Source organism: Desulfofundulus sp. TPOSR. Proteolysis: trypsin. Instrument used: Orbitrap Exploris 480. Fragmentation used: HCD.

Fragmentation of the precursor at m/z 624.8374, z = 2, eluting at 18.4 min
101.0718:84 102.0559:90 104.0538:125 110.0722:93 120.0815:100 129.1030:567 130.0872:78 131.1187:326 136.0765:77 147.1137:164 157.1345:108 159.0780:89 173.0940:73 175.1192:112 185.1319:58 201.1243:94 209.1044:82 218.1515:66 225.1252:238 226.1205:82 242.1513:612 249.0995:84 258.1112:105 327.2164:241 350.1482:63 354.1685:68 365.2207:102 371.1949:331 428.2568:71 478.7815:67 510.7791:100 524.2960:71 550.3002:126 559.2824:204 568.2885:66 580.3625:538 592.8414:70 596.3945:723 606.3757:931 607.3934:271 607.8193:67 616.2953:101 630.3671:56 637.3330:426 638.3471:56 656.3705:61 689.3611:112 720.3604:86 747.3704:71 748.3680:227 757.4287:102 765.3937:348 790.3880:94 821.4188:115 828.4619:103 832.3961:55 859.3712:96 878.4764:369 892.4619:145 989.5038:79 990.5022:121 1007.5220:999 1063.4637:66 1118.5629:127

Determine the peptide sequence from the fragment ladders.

Given a precursor m/z of 624.8374 and a charge of 2+, the neutral mass equals 1247.660 Da.

y series (read from the C-terminus; start 19.018, water plus a proton):
y1 147.1137: +128.0959 = K
y2 218.1515: +71.0378 = A
y3 365.2207: +147.0692 = F
y5 550.3002: +185.0795 = a gap that could be A + N, or G + Q
y6 637.3330: +87.0328 = S
y7 765.3937: +128.0607 = Q
y8 878.4764: +113.0827 = L/I
y9 1007.5220: +129.0456 = E
Subtract the last y ion from the whole peptide (MH+): 241.15 = a gap that could be L/I + Q

b series (read from the N-terminus; start 1.007, a proton):
b2 242.1513: +241.1440 = a gap that could be L/I + Q
b3 371.1949: +129.0436 = E

Putting the steps together: {241.1440}ELQS{185.0795}FAK. This is not a full sequence. Leu and Ile weigh the same, so both are written L.

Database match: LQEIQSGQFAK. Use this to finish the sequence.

241.1440 = LQ (calculated 241.143)
185.0795 = GQ (calculated 185.080)
The peptide's calculated mass is 1247.651 Da.

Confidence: 0.99
Assigned peaks:
- 101.0718: Imm-Q
- 102.0559: Imm-E
- 120.0815: Imm-F
- 129.1030: y1-H2O
- 130.0872: y1-NH3
- 147.1137: y1
- 201.1243: y2-NH3
- 218.1515: y2
- 225.1252: b2-NH3
- 242.1513: b2
- 258.1112: internal QE
- 354.1685: b3-NH3
- 365.2207: y3
- 371.1949: b3
- 550.3002: y5
- 568.2885: y10(2+)
- 637.3330: y6
- 748.3680: y7-NH3
- 765.3937: y7
- 878.4764: y8
- 989.5038: y9-H2O
- 990.5022: y9-NH3
- 1007.5220: y9
- 1118.5629: y10-NH3